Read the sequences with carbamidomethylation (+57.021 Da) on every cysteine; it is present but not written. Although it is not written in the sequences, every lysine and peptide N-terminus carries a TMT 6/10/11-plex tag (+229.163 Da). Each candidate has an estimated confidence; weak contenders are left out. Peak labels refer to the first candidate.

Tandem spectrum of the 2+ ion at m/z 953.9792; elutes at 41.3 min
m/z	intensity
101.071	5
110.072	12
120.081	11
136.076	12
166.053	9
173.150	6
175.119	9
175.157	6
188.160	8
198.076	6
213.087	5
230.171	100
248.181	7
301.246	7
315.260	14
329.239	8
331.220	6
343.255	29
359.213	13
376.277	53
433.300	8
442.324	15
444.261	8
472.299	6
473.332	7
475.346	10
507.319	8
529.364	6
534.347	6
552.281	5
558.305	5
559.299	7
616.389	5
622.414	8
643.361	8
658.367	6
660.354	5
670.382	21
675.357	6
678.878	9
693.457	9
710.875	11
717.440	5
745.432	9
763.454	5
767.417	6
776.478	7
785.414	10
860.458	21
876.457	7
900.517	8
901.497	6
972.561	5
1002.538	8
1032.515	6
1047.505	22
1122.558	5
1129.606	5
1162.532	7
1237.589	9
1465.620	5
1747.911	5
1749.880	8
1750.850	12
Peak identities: whole tag at 230.171, y1+ at 376.277, b1+ at 343.255, y6+ at 1047.505, b6+ at 860.458, y3+ at 670.382, b2+ at 442.324, a1+ at 315.260, imm Y at 136.076, imm F at 120.081, y4+ at 785.414, b5+ at 745.432, b9+ at 1237.589, y2+ at 507.319, y7+ at 1162.532, b8+ at 1122.558, a5+ at 717.440, b4+ at 616.389
ID: LVSSEN(deam)FDDYMK
Confidence: 0.99
Alternatives: n/a
Monoisotopic mass: 1905.9436 Da
Error: +0.1 ppm
Backbone bonds with an ion: 9 of 11
Residues the ladder does not order: F7-D8

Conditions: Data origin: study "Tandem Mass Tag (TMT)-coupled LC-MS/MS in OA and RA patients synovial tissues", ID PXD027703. The sample was prepared from Homo sapiens. Quantitative proteomics comparing synovial tissue from rheumatoid arthritis and osteoarthritis patients undergoing joint replacement. Patient samples were pooled into three groups per disease, TMT-labelled, combined into one multiplex and fractionated by high pH reversed phase; each run is one fraction of the mixed sample. Conditions of this sample: run type: fraction series; material: synovial tissue; mixed groups: rheumatoid arthritis pools and osteoarthritis pools; extract: high pH reversed-phase peptide fraction. The digestion used trypsin. Instrument: Q Exactive, HCD.